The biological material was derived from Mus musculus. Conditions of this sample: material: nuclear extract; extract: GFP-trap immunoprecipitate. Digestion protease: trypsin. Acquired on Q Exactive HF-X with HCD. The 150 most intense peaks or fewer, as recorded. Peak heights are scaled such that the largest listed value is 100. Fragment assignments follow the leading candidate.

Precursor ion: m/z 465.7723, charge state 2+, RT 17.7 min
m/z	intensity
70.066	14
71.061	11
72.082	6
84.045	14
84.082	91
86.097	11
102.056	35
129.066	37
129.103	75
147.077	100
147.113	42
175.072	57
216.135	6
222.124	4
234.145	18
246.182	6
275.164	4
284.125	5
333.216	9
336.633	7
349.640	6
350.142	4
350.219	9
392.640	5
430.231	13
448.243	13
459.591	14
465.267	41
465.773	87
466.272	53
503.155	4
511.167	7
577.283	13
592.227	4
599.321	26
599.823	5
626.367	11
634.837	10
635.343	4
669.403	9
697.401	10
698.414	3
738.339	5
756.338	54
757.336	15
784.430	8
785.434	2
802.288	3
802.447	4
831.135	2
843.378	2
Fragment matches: 147.113 y1, 234.145 y2, 626.367 b5, 697.401 b6, 784.430 b7, 129.103 y1-H2O, 216.135 y2-H2O, 669.403 a6, 465.773 precursor^2, 72.082 immonium V, 84.045 immonium E-H2O, 84.082 immonium K-NH3, 86.097 immonium L/I, 102.056 immonium E, 466.272 precursor^2+i, 785.434 b7+i
Likeliest peptide: RVLEQASK
P(correct): 60%